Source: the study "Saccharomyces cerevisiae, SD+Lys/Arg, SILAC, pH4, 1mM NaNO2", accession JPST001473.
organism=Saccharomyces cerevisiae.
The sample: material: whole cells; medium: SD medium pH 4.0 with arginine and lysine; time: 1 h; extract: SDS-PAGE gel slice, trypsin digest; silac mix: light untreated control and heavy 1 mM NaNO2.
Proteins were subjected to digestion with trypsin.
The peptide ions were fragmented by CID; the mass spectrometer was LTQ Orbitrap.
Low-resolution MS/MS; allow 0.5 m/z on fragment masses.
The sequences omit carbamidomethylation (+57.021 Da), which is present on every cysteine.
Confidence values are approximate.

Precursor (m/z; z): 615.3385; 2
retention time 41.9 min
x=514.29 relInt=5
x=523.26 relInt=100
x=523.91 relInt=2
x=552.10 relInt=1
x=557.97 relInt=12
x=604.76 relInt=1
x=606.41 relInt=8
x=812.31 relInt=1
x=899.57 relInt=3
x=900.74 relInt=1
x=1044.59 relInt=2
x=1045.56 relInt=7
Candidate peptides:
#1 IAPTSDSFIFK[Label:2H(4)] (0.55)
Measured neutral mass: 1228.662 Da
Peak identities: 514.29 [y9-H2O++] | 523.26 [y9++] | 557.97 [y4+] | 606.41 [precursor-H2O++] | 1045.56 [y9+]